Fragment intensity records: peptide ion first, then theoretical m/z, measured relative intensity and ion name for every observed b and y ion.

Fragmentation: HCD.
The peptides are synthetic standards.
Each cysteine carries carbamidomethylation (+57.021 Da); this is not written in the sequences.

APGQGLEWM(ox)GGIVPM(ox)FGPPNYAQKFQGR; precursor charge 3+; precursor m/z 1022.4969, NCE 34
169.097	25	b2
175.119	71	y1
226.119	28	b3
232.140	24	y2
360.199	51	y3
507.267	37	y4
604.812	27	y10++
635.362	17	y5
653.325	100	b7
653.339	100	y11++
681.849	24	y12++
755.383	19	y13++
763.421	29	y6
834.458	40	y7
839.405	22	b8
877.428	94	y15++
997.521	41	y8
1100.483	28	b11
1208.617	50	y10
1305.670	64	y11
1312.635	34	b13
1362.691	65	y12
1509.760	39	y13

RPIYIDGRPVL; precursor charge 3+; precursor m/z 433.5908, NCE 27
132.102	13	y1
231.170	1	y2
254.161	8	b2
265.658	1	b4++
328.223	3	y3
367.245	37	b3
385.232	2	y7++
486.275	4	b8++
530.309	100	b4
541.346	33	y5
584.335	14	b10++
643.393	7	b5
656.373	100	y6
758.420	2	b6
769.457	17	y7
932.520	1	y8

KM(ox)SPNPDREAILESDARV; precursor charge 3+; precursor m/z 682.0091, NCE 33
118.086	4	y1
274.187	2	y2
276.138	10	b2
345.224	100	y3
363.170	5	b3
460.251	3	y4
536.248	1	b9++
547.283	14	y5
571.767	8	b10++
574.265	3	b5
628.309	13	b11++
629.841	24	y11++
676.326	35	y6
684.851	4	b12++
687.355	1	y12++
735.881	18	y13++
749.372	3	b13++
786.345	2	b7
789.410	18	y7
792.888	8	b14++
792.902	8	y14++
841.429	63	y15++
850.401	8	b15++
884.945	76	y16++
902.494	4	y8
958.463	24	y17++
973.531	3	y9
1102.574	2	y10
1255.610	1	b11

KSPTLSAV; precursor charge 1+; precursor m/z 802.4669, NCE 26
414.235	8	b4
527.319	38	b5
587.340	100	y6
614.351	25	b6
674.372	29	y7
685.388	55	b7

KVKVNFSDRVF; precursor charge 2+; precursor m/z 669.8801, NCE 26
166.086	4	y1
228.171	18	b2
312.161	1	y5++
356.266	14	b3
421.256	15	y3
455.334	12	b4
536.283	3	y4
537.806	15	b9++
556.298	100	y9++
569.377	5	b5
587.341	28	b10++
605.833	32	y10++
623.315	14	y5
716.445	3	b6
770.383	14	y6
884.426	53	y7
918.504	7	b8
983.495	49	y8
1111.589	35	y9
1210.658	12	y10

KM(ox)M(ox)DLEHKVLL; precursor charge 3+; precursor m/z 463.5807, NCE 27
132.102	100	y1
245.186	25	y2
269.604	8	b4++
305.208	46	y5++
326.146	4	b5++
369.729	6	y6++
426.271	33	y7++
459.196	11	b7++
472.349	18	y4
483.785	3	y8++
523.244	51	b8++
538.200	60	b4
557.302	11	y9++
572.778	87	b9++
609.408	43	y5
629.320	94	b10++
630.820	22	y10++
651.284	21	b5
738.451	13	y6
780.327	12	b6
917.386	4	b7

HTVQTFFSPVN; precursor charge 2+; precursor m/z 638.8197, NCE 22
133.061	33	y1
232.129	2	y2
329.182	83	y3
338.182	3	b3
416.214	38	y4
474.732	10	b8++
523.259	14	b9++
563.282	9	y5
567.289	6	b5
572.793	12	b10++
710.351	4	y6
714.357	16	b6
811.398	3	y7
861.425	45	b7
948.457	100	b8
1144.579	46	b10

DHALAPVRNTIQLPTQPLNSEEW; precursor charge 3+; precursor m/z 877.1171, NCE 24
205.097	31	y1
253.093	8	b2
324.130	16	b3
334.140	12	y2
437.214	14	b4
508.251	26	b5
538.286	11	b10++
594.828	16	b11++
658.857	87	b12++
715.399	100	b13++
814.449	25	b15++
874.394	88	y7
878.479	80	b16++
983.547	26	b18++
1148.606	19	b21++
1200.553	21	y10
1213.127	19	b22++
1429.791	13	b13

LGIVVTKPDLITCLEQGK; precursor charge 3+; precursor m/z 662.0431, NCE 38
147.113	53	y1
171.113	53	b2
204.134	37	y2
284.197	71	b3
332.193	43	y3
383.265	20	b4
461.235	36	y4
482.334	8	b5
574.320	45	y5
701.374	18	y12++
734.350	48	y6
835.398	79	y7
948.482	19	y8
1061.566	13	y9
1176.593	10	y10
1273.646	100	y11

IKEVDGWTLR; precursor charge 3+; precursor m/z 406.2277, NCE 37
175.119	59	y1
195.129	1	y3++
242.186	6	b2
288.203	37	y2
371.229	9	b3
389.251	100	y3
470.297	2	b4
575.330	8	y4
632.352	19	y5
642.346	1	b6
747.378	4	y6
828.425	7	b7
846.447	4	y7
975.489	4	y8

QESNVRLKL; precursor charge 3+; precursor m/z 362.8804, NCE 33
132.102	100	y1
258.108	4	b2
260.197	36	y2
265.195	9	y4++
314.729	23	y5++
357.680	8	b6++
371.750	31	y6++
373.281	8	y3
414.222	58	b7++
415.266	50	y7++
478.270	83	b8++
479.788	3	y8++
529.382	68	y4
628.450	68	y5
742.493	35	y6
829.525	15	y7

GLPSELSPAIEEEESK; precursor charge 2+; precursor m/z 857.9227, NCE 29
147.113	10	y1
171.113	4	b2
234.145	14	y2
268.166	2	b3
363.187	4	y3
484.240	3	b5
492.230	11	y4
516.248	4	y9++
597.324	3	b6
621.273	10	y5
750.315	21	y6
772.870	80	y14++
863.399	9	y7
934.436	7	y8
1031.489	100	y9
1118.521	70	y10
1231.605	32	y11
1360.648	14	y12
1447.680	14	y13
1544.733	3	y14

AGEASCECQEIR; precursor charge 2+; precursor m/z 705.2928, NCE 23
129.066	18	b2
175.119	51	y1
258.108	66	b3
288.203	34	y2
329.146	59	b4
416.178	24	b5
417.246	26	y3
497.708	9	y7++
541.224	21	y8++
545.304	19	y4
576.208	13	b6
576.742	45	y9++
641.264	29	y10++
669.774	21	y11++
834.377	49	y6
865.281	8	b8
993.340	9	b9
994.408	70	y7
1081.440	100	y8
1122.383	11	b10
1152.477	32	y9
1235.467	21	b11

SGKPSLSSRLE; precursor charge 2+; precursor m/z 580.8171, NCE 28
145.061	1	b2
148.060	1	y1
261.145	1	y2
273.156	16	b3
370.208	3	b4
417.246	1	y3
444.743	15	y8++
450.749	2	b9++
457.241	2	b5
504.278	2	y4
507.291	2	b10++
508.790	12	y9++
537.301	2	y10++
570.325	4	b6
591.310	11	y5
657.357	1	b7
704.394	6	y6
791.426	8	y7
888.479	100	y8
1016.573	1	y9